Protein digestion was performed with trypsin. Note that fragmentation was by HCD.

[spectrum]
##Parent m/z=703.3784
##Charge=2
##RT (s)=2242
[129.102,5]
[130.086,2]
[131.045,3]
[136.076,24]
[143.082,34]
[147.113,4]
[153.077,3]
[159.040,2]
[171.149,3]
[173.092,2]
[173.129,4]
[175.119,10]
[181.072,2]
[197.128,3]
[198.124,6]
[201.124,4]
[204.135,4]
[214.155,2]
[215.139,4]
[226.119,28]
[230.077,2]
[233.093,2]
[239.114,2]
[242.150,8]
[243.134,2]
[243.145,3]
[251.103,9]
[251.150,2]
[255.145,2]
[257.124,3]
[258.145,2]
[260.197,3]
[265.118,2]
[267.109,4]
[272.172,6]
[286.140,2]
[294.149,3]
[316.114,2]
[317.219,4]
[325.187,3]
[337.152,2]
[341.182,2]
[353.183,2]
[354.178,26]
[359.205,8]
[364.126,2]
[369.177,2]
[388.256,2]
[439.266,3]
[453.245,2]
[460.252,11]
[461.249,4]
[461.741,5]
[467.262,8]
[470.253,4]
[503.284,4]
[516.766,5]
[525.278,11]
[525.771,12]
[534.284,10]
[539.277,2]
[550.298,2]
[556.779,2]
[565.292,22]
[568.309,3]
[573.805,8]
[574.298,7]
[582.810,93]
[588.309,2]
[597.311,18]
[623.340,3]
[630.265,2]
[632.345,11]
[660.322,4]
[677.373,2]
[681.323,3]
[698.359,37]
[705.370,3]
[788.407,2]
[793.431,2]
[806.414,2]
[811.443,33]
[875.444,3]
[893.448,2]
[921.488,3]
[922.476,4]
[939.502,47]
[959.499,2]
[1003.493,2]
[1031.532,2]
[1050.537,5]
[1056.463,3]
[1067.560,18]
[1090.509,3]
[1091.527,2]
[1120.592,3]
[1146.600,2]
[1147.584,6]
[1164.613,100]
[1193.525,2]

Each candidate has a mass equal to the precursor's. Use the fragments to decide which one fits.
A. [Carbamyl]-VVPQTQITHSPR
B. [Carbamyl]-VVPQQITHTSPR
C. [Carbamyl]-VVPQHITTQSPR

[Carbamyl]-VVPQQITHTSPR (B). b and y ions matched to peaks: 15 for A, 17 for B and 15 for C.

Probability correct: 99%
Labelled peaks: 175.119 y1+ +R, 272.172 y2+ +P, 359.205 y3+ +S, 460.252 y4+ +T, 597.311 y5+ +H, 698.359 y6+ +T, 811.443 y7+ +I, 939.502 y8+ +Q, 470.253 y8++, 1067.560 y9+ +Q, 534.284 y9++, 1164.613 y10+ +P, 582.810 y10++, 632.345 y11++ +V, 143.082 b1+ +[Carbamyl]-V, 242.150 b2+ +V, 467.262 b4+ +PQ, 255.145 y2-NH3+, 793.431 y7-H2O+, 921.488 y8-H2O+, 922.476 y8-NH3+, 461.249 y8-H2O++, 461.741 y8-NH3++, 1050.537 y9-NH3+, 525.278 y9-H2O++, 525.771 y9-NH3++, 1146.600 y10-H2O+, 1147.584 y10-NH3+, 573.805 y10-H2O++, 574.298 y10-NH3++, 623.340 y11-H2O++, 214.155 a2+, 439.266 a4+, 197.128 internal VP, 198.124 internal PQ-CO, 215.139 internal IT, 226.119 internal PQ, 239.114 internal TH, 257.124 internal QQ, 286.140 internal TSP, 325.187 internal VPQ, 354.178 internal PQQ, 453.245 internal VPQQ, 568.309 internal PQQIT, 705.370 internal PQQITH